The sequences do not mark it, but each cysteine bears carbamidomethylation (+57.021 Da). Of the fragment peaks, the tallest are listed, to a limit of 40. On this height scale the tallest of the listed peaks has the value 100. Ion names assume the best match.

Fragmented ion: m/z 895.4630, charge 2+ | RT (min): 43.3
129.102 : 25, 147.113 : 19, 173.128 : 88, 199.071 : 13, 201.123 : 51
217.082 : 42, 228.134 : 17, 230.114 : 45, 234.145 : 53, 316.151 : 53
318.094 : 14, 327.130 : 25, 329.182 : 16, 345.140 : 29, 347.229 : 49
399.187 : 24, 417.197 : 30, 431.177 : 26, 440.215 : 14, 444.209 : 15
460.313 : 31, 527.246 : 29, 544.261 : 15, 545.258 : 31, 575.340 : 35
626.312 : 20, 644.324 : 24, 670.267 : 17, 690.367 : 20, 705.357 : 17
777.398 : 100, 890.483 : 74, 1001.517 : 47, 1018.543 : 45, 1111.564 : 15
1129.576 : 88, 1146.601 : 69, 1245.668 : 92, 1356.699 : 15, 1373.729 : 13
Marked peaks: 129.102 -> y1-H2O; 147.113 -> y1; 173.128 -> a2; 199.071 -> internal-DT-H2O; 201.123 -> b2; 217.082 -> internal-DT; 228.134 -> internal-QV; 230.114 -> internal-TQ; 234.145 -> y2; 316.151 -> b3; 318.094 -> internal-SDD; 327.130 -> internal-DTQ-H2O; 329.182 -> internal-TQV; 345.140 -> internal-DTQ; 347.229 -> y3; 399.187 -> b4-H2O; 417.197 -> b4; 431.177 -> internal-LSDD; 444.209 -> internal-DTQV; 460.313 -> y4; 527.246 -> b5-H2O; 545.258 -> b5; 575.340 -> y5; 626.312 -> b6-H2O; 644.324 -> b6; 690.367 -> y6; 777.398 -> y7; 890.483 -> y8; 1001.517 -> y9-NH3; 1018.543 -> y9; 1129.576 -> y10-NH3; 1146.601 -> y10; 1245.668 -> y11; 1356.699 -> y12-NH3; 1373.729 -> y12
First choice: SLDTQVQQLSDDILSK
Assignment confidence: very high
Not ruled out: n/a
Mods: none
Molecular formula: C75H128N20O30
Precursor error: +0.5 ppm
Share of listed intensity explained: 95%
Cleavages seen: 14 of 15
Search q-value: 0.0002
From protein: ATP synthase subunit b', chloroplastic (LOC112293016, A0A2K1J8Q9)
Position in protein: 295-310
Measured neutral mass: 1788.911 Da
Residues the ladder does not order: S1-L2

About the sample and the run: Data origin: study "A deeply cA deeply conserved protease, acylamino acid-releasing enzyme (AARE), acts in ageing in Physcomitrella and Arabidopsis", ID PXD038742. Conditions of this sample: organism: Physcomitrella patens. Protein cleavage by trypsin. Acquisition instrument: Q Exactive.